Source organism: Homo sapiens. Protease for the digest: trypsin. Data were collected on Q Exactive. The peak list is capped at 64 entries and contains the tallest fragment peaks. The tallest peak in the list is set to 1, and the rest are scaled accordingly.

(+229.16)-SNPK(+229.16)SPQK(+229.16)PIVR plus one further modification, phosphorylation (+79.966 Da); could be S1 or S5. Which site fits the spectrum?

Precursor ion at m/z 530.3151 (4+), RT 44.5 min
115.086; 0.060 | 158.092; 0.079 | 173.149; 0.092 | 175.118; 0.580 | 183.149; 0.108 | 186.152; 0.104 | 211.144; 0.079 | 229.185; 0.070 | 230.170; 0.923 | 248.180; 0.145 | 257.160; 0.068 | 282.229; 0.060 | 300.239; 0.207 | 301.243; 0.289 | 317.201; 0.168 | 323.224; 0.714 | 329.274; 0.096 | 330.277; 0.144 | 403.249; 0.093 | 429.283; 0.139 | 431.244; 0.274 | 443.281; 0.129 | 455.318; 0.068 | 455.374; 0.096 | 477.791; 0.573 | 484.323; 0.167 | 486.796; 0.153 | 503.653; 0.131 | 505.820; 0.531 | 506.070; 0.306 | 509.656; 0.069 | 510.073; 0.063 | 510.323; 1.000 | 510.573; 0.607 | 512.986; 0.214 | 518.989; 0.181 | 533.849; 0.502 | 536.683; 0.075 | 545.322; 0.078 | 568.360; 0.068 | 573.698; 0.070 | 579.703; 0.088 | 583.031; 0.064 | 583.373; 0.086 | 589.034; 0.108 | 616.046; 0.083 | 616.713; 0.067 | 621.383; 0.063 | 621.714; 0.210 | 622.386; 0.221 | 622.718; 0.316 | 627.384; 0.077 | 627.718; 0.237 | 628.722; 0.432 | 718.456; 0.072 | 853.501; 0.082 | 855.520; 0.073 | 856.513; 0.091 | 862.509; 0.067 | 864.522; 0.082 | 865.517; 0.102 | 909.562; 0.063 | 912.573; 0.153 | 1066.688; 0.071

The modification is assigned to S5: (+229.16)-SNPK(+229.16)S(+79.97)PQK(+229.16)PIVR. Compatible with b1 at 317.201, b2 at 431.244 and b4(2+) at 443.281: S5. Not compatible: S1.

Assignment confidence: confident, 99%
Ion assignments:
  230.170 tag ion
  175.118 y1
  477.791 b5-H3PO4(2+)
  505.820 precursor-H3PO4(4+)
  533.849 y7(2+)
  506.070 precursor-H3PO4(4+) iso1
  431.244 b2
  317.201 b1
  484.323 y4
  443.281 b4(2+)
  403.249 a2
  583.373 int PQK(+229.16)
  158.092 y1-NH3
  1066.688 y7
  568.360 y8-H3PO4(2+)
  257.160 y2-NH3